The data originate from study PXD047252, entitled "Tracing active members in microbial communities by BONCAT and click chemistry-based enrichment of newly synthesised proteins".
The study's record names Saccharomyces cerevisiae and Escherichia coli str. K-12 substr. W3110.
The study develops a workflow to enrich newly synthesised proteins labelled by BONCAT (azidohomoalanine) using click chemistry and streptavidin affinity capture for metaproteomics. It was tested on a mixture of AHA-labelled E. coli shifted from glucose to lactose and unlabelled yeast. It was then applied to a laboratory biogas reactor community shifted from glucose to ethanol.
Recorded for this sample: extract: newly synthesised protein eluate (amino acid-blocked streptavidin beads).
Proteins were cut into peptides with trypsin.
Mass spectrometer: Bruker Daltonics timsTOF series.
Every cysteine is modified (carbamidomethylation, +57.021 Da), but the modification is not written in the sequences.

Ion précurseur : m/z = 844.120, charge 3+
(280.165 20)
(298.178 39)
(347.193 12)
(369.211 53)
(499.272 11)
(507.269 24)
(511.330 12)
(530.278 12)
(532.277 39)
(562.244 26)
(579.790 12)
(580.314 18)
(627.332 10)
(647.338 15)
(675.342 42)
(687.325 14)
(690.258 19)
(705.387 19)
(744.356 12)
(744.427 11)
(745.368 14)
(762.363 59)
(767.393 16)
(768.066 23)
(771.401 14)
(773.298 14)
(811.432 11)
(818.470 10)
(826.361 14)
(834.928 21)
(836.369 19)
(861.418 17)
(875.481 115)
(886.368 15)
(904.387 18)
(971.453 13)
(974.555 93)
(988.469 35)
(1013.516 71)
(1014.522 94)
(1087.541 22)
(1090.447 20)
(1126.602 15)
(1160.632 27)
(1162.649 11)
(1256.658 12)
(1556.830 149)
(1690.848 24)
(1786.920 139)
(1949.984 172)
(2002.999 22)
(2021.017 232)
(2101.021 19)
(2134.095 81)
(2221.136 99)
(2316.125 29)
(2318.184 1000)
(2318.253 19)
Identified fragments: 2318.184 = y21 | 2021.017 = y18 | 1949.984 = y17 | 1786.920 = y16 | 875.481 = y8 | 2221.136 = y20 | 974.555 = y9 | 2134.095 = y19 | 369.211 = internal-PSIA | 532.277 = internal-PSIAY | 298.178 = internal-IPS | 1160.632 = y10 | 2002.999 = y18-H2O | 834.928 = y15-NH3^2+ | 280.165 = internal-IPS-H2O | 705.387 = y6 | 347.193 = y3 | 744.427 = b7 | 818.470 = y7
Candidate: VIPSIAYTEPEVAWVGLTEKEAK, probability 99%
Elemental formula: C117H184N26O36
Cleavages seen: 12 of 22